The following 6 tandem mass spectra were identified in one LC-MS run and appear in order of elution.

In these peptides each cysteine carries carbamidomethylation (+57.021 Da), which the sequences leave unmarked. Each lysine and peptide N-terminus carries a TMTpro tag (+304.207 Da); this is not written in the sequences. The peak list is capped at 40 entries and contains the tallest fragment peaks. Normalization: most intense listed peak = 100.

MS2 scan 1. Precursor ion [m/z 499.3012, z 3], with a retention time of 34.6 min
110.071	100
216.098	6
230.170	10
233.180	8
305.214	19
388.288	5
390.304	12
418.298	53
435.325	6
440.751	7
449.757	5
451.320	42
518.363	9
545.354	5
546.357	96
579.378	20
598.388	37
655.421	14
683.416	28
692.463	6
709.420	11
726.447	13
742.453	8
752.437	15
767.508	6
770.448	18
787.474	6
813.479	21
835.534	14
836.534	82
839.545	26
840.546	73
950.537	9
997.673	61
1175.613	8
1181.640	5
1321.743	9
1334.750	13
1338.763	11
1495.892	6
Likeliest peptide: LQHSQFK, confident, 99%
Theoretical neutral mass: 1494.8804 Da
Explained peaks: 110.071 imm(H); 216.098 SQ internal; 305.214 cleaved tag; 390.304 a1; 418.298 b1; 440.751 b5-H2O++; 449.757 b5++; 451.320 y1; 518.363 a2; 546.357 b2; 598.388 y2; 655.421 a3; 683.416 b3; 709.420 y3-NH3; 726.447 y3; 742.453 a4; 752.437 b4-H2O; 770.448 b4; 813.479 y4; 950.537 y5; 1495.892 parent

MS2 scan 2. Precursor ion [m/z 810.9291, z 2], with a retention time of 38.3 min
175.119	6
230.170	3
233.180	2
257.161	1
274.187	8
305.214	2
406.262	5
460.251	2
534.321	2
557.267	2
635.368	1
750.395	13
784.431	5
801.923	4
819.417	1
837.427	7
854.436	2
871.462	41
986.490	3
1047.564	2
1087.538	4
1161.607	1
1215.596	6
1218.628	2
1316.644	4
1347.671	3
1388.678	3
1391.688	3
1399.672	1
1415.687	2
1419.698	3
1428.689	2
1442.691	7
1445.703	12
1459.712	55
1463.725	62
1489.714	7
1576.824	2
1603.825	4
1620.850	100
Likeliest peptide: TQTDSPLNGEVR, confident, 99%
Theoretical neutral mass: 1619.8440 Da
Species: Rattus norvegicus
Explained peaks: 175.119 y1; 257.161 y2-NH3; 274.187 y2; 305.214 cleaved tag; 406.262 b1; 460.251 y4; 534.321 b2; 557.267 y5-NH3; 635.368 b3; 750.395 b4; 784.431 y7; 801.923 parent-H2O++; 819.417 b5-H2O; 837.427 b5; 854.436 y8-NH3; 871.462 y8; 986.490 y9; 1047.564 b7; 1087.538 y10; 1161.607 b8; 1215.596 y11; 1218.628 b9; 1347.671 b10; 1620.850 parent

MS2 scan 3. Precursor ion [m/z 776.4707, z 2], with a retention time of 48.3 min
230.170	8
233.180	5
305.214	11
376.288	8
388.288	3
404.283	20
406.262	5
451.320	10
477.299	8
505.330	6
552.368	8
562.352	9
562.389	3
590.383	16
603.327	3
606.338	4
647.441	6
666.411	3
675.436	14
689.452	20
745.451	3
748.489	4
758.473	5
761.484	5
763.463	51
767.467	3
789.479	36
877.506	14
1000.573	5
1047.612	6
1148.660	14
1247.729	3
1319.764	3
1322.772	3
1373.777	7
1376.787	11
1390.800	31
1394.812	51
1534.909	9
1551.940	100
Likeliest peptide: VTGLNPNTK, confident, 99%
Theoretical neutral mass: 1550.9277 Da
Species: Rattus norvegicus
Explained peaks: 305.214 cleaved tag; 376.288 a1; 404.283 b1; 451.320 y1; 505.330 b2; 552.368 y2; 562.352 b3; 647.441 a4; 666.411 y3; 675.436 b4; 745.451 y4-H2O; 761.484 a5; 763.463 y4; 767.467 parent-H2O++; 789.479 b5; 877.506 y5; 1000.573 b7; 1047.612 y7; 1148.660 y8; 1551.940 parent

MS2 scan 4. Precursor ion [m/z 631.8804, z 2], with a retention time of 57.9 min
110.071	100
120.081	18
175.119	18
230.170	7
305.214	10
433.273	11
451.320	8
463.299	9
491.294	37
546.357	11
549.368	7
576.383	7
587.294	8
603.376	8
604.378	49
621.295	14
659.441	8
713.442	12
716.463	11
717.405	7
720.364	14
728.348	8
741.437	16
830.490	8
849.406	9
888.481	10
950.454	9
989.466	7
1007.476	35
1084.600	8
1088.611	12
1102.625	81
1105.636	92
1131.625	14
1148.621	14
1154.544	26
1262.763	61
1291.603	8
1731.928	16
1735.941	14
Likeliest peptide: QIIGPFQR, fairly confident, 90%
Theoretical neutral mass: 1261.7467 Da
Explained peaks: 120.081 imm(F); 175.119 y1; 305.214 cleaved tag; 433.273 b1; 546.357 b2; 587.294 y5-NH3; 659.441 b3; 716.463 b4; 717.405 y6; 830.490 y7
Likely interfering peptide: WIHFGTEVTNSSGR, charge 3, m/z 632.33; its peaks: 604.378 b2; 621.295 y6; 720.364 y7; 741.437 b3; 849.406 y8; 950.454 y9; 1007.476 y10; 1154.544 y11; 1291.603 y12

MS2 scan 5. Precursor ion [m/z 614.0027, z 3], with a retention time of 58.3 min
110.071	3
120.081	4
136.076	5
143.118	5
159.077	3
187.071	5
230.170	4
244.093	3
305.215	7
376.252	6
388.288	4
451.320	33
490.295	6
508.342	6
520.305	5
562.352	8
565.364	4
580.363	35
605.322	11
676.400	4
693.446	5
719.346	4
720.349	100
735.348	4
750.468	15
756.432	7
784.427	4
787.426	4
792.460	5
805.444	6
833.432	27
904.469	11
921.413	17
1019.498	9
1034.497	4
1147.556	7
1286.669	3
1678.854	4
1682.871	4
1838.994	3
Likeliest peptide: ANDDLADAGLEK, confident, 99%
Theoretical neutral mass: 1838.9871 Da
Explained peaks: 159.077 AD-CO internal; 187.071 AD internal; 244.093 DAG internal; 305.215 cleaved tag; 376.252 b1; 451.320 y1; 490.295 b2; 562.352 y2-H2O; 580.363 y2; 605.322 b3; 693.446 y3; 720.349 b4; 750.468 y4; 805.444 a5; 833.432 b5; 904.469 b6; 1019.498 b7; 1147.556 b9

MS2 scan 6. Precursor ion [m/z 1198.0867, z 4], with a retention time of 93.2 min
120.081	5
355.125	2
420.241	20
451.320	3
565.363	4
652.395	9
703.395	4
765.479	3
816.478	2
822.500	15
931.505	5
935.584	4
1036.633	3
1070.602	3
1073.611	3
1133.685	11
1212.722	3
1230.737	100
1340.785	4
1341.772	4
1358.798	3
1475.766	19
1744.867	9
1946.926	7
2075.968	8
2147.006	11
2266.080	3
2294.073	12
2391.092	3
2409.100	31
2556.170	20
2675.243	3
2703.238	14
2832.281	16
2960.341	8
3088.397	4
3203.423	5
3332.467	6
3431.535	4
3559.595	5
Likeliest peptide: DPSVLDETASRPGDSDEAFDFFEQQDEVQPPTLGLSNK, confident, 99%
Theoretical neutral mass: 4788.3176 Da
Explained peaks: 120.081 imm(F); 420.241 b1; 451.320 y1; 565.363 y2; 652.395 y3; 703.395 b4; 765.479 y4; 816.478 b5; 822.500 y5; 931.505 b6; 935.584 y6; 1036.633 y7; 1133.685 y8; 1212.722 y9-H2O; 1230.737 y9; 1340.785 y10-H2O; 1341.772 y10-NH3; 1358.798 y10; 1475.766 b11; 1744.867 b14; 1946.926 b16; 2075.968 b17; 2147.006 b18; 2266.080 a19; 2294.073 b19; 2391.092 b20-H2O; 2409.100 b20; 2556.170 b21; 2675.243 a22; 2703.238 b22; 2832.281 b23; 2960.341 b24; 3088.397 b25; 3203.423 b26; 3332.467 b27; 3431.535 b28; 3559.595 b29

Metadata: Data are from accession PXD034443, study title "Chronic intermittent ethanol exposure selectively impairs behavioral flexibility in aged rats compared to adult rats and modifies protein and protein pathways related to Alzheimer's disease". The material is from Rattus norvegicus. Recorded for this sample: material: hippocampus; time: aged (70 weeks old at start); tmt mix: ethanol gavage and water gavage rats; fraction: 13. The peptides come from proteins digested with trypsin. Measurements were performed with Q Exactive HF as the instrument.